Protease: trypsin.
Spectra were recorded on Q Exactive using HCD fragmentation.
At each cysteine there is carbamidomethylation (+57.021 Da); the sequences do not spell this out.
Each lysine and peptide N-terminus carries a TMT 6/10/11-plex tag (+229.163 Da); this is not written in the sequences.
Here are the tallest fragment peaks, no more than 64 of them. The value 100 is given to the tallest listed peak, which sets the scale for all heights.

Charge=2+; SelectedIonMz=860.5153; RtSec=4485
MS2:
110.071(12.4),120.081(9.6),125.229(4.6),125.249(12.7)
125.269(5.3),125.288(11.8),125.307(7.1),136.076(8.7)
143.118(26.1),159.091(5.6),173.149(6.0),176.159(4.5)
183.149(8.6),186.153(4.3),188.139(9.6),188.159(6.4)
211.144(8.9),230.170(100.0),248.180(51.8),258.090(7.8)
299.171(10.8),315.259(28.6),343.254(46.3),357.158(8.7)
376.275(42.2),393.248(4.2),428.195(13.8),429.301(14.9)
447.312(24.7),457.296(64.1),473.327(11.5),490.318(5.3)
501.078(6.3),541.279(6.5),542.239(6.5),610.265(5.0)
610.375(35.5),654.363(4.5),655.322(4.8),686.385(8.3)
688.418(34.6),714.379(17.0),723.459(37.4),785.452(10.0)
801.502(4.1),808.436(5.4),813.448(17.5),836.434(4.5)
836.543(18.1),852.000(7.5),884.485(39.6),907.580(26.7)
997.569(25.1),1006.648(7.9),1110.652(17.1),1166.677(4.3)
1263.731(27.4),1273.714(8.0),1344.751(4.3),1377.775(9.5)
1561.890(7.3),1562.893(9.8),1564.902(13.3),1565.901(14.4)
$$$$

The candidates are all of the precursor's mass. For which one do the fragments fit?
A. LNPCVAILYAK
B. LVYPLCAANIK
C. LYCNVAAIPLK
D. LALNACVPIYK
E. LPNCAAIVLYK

A fits best. Totals of matched b and y ions: 19 for A, 4 for B, 4 for C, 4 for D and 7 for E.

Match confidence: very strong, 99%
Marked peaks: Y immonium 136.076; whole tag 230.170; int(PC) 258.090; a1 315.259; b1 343.254; int(PCV) 357.158; y1 376.275; int(PCVA) 428.195; a2 429.301; y2 447.312; b2 457.296; int(PCVAI) 541.279; y3 610.375; int(PCVAIL) 654.363; a4 686.385; b4 714.379; y4 723.459; a5 785.452; b5 813.448; y5 836.543; p-NH3++ 852.000; b6 884.485; y6 907.580; b7 997.569; y7 1006.648; b8 1110.652; y8 1166.677; y9 1263.731; b9 1273.714; b10 1344.751; y10 1377.775